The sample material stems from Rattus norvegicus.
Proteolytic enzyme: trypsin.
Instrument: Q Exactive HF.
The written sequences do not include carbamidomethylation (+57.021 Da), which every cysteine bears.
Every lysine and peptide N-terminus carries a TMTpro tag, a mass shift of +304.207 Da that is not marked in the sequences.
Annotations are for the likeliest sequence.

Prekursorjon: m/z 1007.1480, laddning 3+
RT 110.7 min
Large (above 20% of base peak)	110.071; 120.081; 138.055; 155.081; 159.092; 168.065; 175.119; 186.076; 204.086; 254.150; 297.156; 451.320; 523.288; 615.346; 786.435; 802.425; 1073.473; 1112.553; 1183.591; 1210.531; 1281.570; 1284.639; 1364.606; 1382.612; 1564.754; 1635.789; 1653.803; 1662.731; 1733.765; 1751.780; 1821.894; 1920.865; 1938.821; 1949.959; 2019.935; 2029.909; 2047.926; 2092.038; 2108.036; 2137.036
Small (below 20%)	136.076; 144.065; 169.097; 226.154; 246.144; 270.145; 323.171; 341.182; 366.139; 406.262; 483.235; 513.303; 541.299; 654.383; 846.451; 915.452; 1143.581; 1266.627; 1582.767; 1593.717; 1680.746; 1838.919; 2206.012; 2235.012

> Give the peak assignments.
y2 (246.14); y8 (786.44); b1 (406.26); b6 (1073.47); b7 (1210.53); b8 (1281.57); b9 (1382.61); b11 (1593.72); b12 (1680.75); b13 (1751.78); b16 (2047.93); b5-H3PO4 (846.45); b7-H3PO4 (1112.55); b8-H3PO4 (1183.59); b9-H3PO4 (1284.64); b9-H2O (1364.61); b12-H3PO4 (1582.77); b12-H2O (1662.73); b13-H3PO4 (1653.80); b13-H2O (1733.77); b15-H3PO4 (1821.89); b16-H3PO4 (1949.96); b16-H2O (2029.91); a16 (2019.94); int PG (155.08); int AP (169.10); int PGV (254.15); int ATP (270.15); int PAQ (297.16); int PGVS (341.18); int PAQW (483.24); int PGVSSL (541.30); immonium H (110.07); immonium W (159.09)

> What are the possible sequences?
TES[+79.9663]IEEHATPNSAPAQWPGVSSLIN, 99%